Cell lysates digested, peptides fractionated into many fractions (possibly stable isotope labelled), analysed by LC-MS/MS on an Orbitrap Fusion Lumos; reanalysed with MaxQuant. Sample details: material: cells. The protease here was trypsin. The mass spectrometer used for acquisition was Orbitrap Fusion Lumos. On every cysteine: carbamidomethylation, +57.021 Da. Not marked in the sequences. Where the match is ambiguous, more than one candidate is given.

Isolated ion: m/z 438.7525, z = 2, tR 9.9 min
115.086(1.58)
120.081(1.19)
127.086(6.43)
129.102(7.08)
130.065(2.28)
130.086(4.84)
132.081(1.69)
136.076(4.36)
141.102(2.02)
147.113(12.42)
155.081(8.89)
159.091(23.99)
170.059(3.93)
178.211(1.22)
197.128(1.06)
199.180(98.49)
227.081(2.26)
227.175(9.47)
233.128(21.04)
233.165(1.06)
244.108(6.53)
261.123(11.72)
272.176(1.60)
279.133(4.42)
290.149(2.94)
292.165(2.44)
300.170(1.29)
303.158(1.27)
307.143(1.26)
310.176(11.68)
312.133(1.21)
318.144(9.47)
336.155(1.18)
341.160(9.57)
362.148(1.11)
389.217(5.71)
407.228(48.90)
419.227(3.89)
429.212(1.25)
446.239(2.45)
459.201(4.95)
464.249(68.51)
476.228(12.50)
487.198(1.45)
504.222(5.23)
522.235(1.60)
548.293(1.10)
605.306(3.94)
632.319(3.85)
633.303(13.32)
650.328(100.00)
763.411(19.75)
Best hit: LIWGPYK [confident]
Modifications: none | Chemical formula: C45H65N9O9 | Explained intensity: 89% | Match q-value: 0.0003 | Order taken from the database: none
Fragment ions:
- 650.328: y5
- 199.180: a2
- 464.249: y4
- 407.228: y3
- 159.091: imm. W
- 233.128: internal PY-CO
- 763.411: y6
- 633.303: y5-NH3
- 147.113: y1
- 261.123: internal PY
- 310.176: y2
- 341.160: internal WGP
- 318.144: internal GPY
- 227.175: b2
- 155.081: internal GP
- 129.102: y1-H2O
- 244.108: internal WG
- 127.086: internal GP-CO
- 389.217: y3-H2O
- 504.222: internal WGPY
- 130.086: y1-NH3
- 136.076: imm. Y
- 446.239: y4-H2O
- 292.165: y2-H2O
- 272.176: internal IW-CO
- 300.170: internal IW